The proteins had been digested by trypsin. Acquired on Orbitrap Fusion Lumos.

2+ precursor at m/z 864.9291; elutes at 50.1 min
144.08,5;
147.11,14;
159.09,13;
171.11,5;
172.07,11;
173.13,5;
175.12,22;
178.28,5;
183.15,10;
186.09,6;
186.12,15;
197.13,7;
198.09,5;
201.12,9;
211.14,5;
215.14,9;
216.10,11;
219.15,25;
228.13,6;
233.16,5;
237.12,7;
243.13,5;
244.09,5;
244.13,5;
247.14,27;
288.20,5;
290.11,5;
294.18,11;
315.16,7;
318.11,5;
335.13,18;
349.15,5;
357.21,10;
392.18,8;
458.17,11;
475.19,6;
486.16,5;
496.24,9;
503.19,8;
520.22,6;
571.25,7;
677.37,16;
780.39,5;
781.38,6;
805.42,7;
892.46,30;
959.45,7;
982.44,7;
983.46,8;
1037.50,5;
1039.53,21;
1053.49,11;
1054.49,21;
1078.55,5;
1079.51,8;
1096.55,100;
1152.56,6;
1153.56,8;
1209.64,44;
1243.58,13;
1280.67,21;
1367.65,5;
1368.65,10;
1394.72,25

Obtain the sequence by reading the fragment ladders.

Precursor m/z 864.9291, charge 2+, neutral mass 1727.844 Da.

For the y series, read from the C-terminus and start from water plus a proton (19.018):
y1 175.12: +156.10 = R
y2 288.20: +113.08 = L/I
y? 677.37: +389.17 = unidentified residues
y? 805.42: +128.05 = Q
y? 892.46: +87.04 = S
y? 1039.53: +147.07 = F
y? 1096.55: +57.02 = G
y? 1209.64: +113.09 = L/I
y? 1280.67: +71.03 = A
y? 1394.72: +114.05 = N
From the last y ion to the whole peptide (MH+): 334.13 = unidentified residues

Starting from a proton (1.007), the b series reads from the N-terminus:
b2 172.07: +171.06 = possibly G + N (order not shown)
b3 335.13: +163.06 = Y
b5 520.22: +185.09 = possibly A + N, or G + Q (order not shown)

Sequence with mass gaps: (171.06 Da)YNALGFSQ(389.17 Da)LR. I and L are not distinguished.

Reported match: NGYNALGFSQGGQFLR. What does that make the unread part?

The gap of 171.06 is NG, calculated 171.064.
The gap of 389.17 is GGQF, calculated 389.170.
Peptide mass: 1727.838 Da (calculated).

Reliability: near certain
Annotation: a2 at 144.08; int LG at 171.11; b2 at 172.07; y1 at 175.12; int NA at 186.09; int SQ-18 at 198.09; int SQ at 216.10; y2 at 288.20; b3-17 at 318.11; b3 at 335.13; int YNA at 349.15; b5-17 at 503.19; b5 at 520.22; y6 at 677.37; y7 at 805.42; y8 at 892.46; y9 at 1039.53; y10-18 at 1078.55; y10 at 1096.55; y11 at 1209.64; y12 at 1280.67; y13 at 1394.72